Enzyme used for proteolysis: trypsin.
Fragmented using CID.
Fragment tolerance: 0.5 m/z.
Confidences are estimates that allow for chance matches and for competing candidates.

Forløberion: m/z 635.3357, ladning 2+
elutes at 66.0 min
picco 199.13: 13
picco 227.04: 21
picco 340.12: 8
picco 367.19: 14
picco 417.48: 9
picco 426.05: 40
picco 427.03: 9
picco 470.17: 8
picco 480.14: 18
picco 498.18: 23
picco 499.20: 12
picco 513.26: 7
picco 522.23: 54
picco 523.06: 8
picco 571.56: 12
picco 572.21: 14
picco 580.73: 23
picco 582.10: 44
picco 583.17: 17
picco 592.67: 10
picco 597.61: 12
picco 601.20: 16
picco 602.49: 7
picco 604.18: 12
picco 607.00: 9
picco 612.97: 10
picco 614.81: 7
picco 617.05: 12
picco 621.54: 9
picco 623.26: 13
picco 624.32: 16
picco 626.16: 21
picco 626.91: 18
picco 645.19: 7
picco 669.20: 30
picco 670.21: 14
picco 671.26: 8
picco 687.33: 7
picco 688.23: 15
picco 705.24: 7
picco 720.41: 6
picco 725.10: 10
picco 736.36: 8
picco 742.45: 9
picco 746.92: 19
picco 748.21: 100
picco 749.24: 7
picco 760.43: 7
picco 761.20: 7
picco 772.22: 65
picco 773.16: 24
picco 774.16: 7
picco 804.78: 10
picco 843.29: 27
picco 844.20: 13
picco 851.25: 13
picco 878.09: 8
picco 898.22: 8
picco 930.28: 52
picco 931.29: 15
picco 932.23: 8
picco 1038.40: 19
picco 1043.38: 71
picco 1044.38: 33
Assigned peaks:
1043.38 → y9
772.22 → y6
522.23 → y9 2+
930.28 → y8
582.10 → y4
1044.38 → y9 isotope
669.20 → y5
843.29 → y7
773.16 → y6 isotope
498.18 → b5
227.04 → b2
626.16 → parent-H2O 2+
480.14 → b5-H2O
601.20 → b6
931.29 → y8 isotope
688.23 → b7
844.20 → y7 isotope
199.13 → a2
340.12 → b3
470.17 → a5
513.26 → y9-H2O 2+
Sequences that fit: {"LILSACSPYFR": "very strong, 99%"}
Modifications: none
Formula: C59H92N14O15S
Mass error: -1.5 ppm
Explained intensity: 50%
Bond coverage: 6 of 10
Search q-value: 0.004
Neutral mass: 1268.657 Da